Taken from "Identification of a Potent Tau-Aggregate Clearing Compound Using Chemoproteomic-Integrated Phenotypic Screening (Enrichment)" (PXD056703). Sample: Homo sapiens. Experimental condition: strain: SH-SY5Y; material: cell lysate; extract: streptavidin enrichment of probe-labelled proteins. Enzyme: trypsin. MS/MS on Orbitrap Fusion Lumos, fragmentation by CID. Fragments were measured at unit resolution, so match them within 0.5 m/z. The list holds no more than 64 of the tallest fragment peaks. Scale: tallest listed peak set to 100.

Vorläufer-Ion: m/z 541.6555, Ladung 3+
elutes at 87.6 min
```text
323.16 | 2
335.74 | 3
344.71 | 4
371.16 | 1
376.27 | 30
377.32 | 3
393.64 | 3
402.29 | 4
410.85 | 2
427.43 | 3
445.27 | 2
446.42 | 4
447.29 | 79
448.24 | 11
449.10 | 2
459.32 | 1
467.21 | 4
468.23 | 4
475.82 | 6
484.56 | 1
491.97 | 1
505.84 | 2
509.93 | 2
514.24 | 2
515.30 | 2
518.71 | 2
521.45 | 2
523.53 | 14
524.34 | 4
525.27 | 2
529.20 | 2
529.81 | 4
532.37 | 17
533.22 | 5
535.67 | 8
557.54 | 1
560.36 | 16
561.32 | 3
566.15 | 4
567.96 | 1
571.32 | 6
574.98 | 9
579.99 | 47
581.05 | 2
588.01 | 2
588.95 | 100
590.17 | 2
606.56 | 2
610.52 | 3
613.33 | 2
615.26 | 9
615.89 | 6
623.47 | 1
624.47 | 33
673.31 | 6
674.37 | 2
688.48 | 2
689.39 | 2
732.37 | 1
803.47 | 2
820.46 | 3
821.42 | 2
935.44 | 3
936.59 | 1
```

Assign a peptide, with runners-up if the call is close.
SK[+229.1629]DIFDQLAK[+229.1629] 99%

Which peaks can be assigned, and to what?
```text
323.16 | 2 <?>
335.74 | 3 <?>
344.71 | 4 <y(4)++>
371.16 | 1 <?>
376.27 | 30 <y(1)+>
377.32 | 3 <y(1)+ isotope>
393.64 | 3 <?>
402.29 | 4 <?>
410.85 | 2 <?>
427.43 | 3 <?>
445.27 | 2 <?>
446.42 | 4 <?>
447.29 | 79 <y(2)+>
448.24 | 11 <y(2)+ isotope>
449.10 | 2 <?>
459.32 | 1 <?>
467.21 | 4 <?>
468.23 | 4 <b(6)++>
475.82 | 6 <y(6)++>
484.56 | 1 <?>
491.97 | 1 <?>
505.84 | 2 <?>
509.93 | 2 <?>
514.24 | 2 <?>
515.30 | 2 <?>
518.71 | 2 <?>
521.45 | 2 <?>
523.53 | 14 <y(7)-H2O++ or b(7)-H2O++>
524.34 | 4 <?>
525.27 | 2 <?>
529.20 | 2 <?>
529.81 | 4 <?>
532.37 | 17 <?>
533.22 | 5 <?>
535.67 | 8 <parent-H2O+++>
557.54 | 1 <?>
560.36 | 16 <y(3)+>
561.32 | 3 <y(3)+ isotope>
566.15 | 4 <?>
567.96 | 1 <?>
571.32 | 6 <?>
574.98 | 9 <?>
579.99 | 47 <b(8)-H2O++>
581.05 | 2 <?>
588.01 | 2 <?>
588.95 | 100 <b(8)++>
590.17 | 2 <?>
606.56 | 2 <?>
610.52 | 3 <?>
613.33 | 2 <?>
615.26 | 9 <b(9)-H2O++>
615.89 | 6 <?>
623.47 | 1 <?>
624.47 | 33 <b(9)++>
673.31 | 6 <b(4)+>
674.37 | 2 <b(4)+ isotope>
688.48 | 2 <y(4)+>
689.39 | 2 <?>
732.37 | 1 <?>
803.47 | 2 <y(5)+>
820.46 | 3 <b(5)+>
821.42 | 2 <b(5)+ isotope>
935.44 | 3 <b(6)+>
936.59 | 1 <b(6)+ isotope>
```

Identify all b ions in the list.
b4, b5, b6, b8 and b9.

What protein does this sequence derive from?
DNA replication licensing factor MCM3 (MCM3, P25205), residues 292 to 301.

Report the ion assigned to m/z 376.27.
The signal at m/z 376.27 corresponds to y(1)+, namely the last residue (K), charge 1+.

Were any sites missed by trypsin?
Missed cleavage count: 1; located after K2.